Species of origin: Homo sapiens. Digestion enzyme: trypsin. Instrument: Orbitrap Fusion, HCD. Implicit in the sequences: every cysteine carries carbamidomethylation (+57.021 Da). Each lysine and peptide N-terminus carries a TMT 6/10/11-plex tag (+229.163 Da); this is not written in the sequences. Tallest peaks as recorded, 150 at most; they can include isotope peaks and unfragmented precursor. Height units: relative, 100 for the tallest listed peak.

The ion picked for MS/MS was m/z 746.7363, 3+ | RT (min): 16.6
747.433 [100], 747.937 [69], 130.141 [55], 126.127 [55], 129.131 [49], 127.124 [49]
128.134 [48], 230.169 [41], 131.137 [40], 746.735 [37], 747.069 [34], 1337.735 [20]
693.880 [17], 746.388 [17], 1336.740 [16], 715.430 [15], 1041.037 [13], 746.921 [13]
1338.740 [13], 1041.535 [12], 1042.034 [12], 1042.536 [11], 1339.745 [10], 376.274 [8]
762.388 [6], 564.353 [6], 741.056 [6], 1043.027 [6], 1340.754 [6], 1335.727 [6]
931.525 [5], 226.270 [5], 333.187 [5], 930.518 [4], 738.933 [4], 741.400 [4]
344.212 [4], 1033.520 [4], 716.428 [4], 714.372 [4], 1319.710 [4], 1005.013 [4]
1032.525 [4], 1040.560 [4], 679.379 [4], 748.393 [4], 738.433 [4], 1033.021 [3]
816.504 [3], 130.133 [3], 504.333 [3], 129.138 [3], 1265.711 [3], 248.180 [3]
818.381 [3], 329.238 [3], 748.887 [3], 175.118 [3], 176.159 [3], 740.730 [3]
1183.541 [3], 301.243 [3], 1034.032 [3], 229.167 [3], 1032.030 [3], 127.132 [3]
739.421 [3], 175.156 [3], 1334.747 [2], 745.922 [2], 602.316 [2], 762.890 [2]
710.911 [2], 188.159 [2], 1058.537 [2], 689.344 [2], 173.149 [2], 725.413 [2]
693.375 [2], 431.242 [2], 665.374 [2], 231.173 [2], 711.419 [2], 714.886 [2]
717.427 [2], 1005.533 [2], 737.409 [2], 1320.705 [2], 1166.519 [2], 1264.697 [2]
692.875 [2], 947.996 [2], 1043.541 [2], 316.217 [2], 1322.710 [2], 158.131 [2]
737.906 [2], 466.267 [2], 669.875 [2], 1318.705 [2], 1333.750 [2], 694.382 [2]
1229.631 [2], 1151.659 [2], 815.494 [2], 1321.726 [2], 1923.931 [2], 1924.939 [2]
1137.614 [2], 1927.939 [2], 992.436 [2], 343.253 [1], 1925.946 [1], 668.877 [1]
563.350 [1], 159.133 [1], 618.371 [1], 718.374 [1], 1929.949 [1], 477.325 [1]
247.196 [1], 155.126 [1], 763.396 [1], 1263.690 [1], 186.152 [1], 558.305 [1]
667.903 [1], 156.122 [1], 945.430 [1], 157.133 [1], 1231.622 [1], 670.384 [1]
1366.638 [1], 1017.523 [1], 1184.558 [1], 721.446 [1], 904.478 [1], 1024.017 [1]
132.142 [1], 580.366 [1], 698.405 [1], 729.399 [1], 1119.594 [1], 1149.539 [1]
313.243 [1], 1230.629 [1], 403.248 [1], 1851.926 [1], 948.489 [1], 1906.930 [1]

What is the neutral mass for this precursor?
Multiplying (m/z − 1.00728) by 3 gives a neutral mass of 2237.187 Da.

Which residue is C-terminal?
The residue is lysine (K).

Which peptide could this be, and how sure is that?
NSGNSESSSSKPNQK
How sure: 99%

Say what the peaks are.
126.127,tag reporter
127.124,tag reporter
127.132,tag reporter
128.134,tag reporter
129.131,tag reporter
129.138,tag reporter
130.133,tag reporter
130.141,tag reporter
131.137,tag reporter
132.142,tag reporter 13C
230.169,whole tag
231.173,whole tag 13C
316.217,a1
344.212,b1
376.274,y1
403.248,a2
431.242,b2
504.333,y2
580.366,y6^2
602.316,b4
618.371,y3
689.344,b5
698.405,y4-NH3
710.911,y9^2
711.419,y9^2 13C
715.430,y4
716.428,y4 13C
717.427,y4 13C2
740.730,p-H2O^3
741.056,p-NH3^3
746.735,p^3
747.069,p^3 13C
762.388,b11^2
762.890,b11^2 13C
763.396,b11^2 13C2
818.381,b6
904.478,y13^2
947.996,y14^2
992.436,b8
1119.594,p^2
1166.519,b10

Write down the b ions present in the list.
b1, b2, b4, b5, b6, b8, b10 and b11.

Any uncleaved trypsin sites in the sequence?
None were missed.